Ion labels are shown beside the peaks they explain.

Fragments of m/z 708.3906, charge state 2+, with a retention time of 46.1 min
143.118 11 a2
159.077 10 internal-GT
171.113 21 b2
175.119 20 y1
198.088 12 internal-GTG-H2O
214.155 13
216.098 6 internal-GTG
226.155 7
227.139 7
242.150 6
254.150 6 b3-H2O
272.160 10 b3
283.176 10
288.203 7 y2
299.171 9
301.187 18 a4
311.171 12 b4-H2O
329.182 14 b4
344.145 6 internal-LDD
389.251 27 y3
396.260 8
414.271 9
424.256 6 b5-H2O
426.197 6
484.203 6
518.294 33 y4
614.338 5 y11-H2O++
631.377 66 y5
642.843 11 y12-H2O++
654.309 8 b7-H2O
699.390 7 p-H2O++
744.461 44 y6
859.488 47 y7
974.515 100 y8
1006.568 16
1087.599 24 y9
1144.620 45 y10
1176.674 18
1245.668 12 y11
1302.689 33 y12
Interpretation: IGTGLDDILETIR 0.99
Mods: none
Elemental formula: C61H106N16O22
Intensity explained: 84%
Protein: Phakinin (BFSP2, Q13515)
Residues: 264-276
Precursor neutral mass: 1414.767 Da
Order taken from the database: none

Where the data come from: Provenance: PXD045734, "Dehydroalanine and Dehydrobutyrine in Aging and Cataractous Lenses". Sample from Homo sapiens. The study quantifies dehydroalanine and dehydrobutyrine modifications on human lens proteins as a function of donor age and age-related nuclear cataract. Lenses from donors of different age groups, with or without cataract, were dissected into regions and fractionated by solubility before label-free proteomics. Protease for the digest: trypsin. Recorded with HCD fragmentation (instrument: Q Exactive).